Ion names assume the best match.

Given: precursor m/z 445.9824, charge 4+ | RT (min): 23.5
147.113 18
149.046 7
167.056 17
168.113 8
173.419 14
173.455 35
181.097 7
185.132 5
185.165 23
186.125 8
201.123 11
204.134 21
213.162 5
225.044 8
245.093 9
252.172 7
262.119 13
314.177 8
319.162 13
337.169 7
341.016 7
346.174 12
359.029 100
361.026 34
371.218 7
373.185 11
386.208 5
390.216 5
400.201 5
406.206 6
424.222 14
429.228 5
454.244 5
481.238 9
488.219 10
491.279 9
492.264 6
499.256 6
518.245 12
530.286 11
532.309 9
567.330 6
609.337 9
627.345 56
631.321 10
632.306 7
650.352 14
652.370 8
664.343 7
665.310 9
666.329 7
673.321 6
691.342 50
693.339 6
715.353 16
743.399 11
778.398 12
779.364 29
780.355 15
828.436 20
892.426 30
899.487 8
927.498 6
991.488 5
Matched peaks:
147.113: y1
185.165: a2
186.125: y2-H2O
204.134: y2
213.162: b2
314.177: y6-CH4SO(2+)
319.162: y3
337.169: y6-H2O(2+)
346.174: y6(2+)
627.345: y6-CH4SO
691.342: y6
927.498: b8-CH4SO
991.488: b8
Candidate: VLM[+15.9949]RVDFNVPM[+15.9949]KDGK (very likely)
Modifications: oxidation on M3 and oxidation on M11; Molecular formula: C77H129N21O23S2; Monoisotopic mass: 1779.9012 Da; Bonds covered: 6 of 14; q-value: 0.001

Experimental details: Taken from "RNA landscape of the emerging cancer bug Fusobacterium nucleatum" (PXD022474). The biological source of the sample is Fusobacterium nucleatum subsp. nucleatum ATCC 23726. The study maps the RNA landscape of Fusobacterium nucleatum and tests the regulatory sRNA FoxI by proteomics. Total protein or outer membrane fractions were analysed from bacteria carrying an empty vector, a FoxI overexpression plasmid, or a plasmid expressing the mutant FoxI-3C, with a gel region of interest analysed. Sample conditions: strain: ATCC 23726. The proteins had been digested by trypsin. Spectra from Orbitrap Fusion, fragmentation method HCD.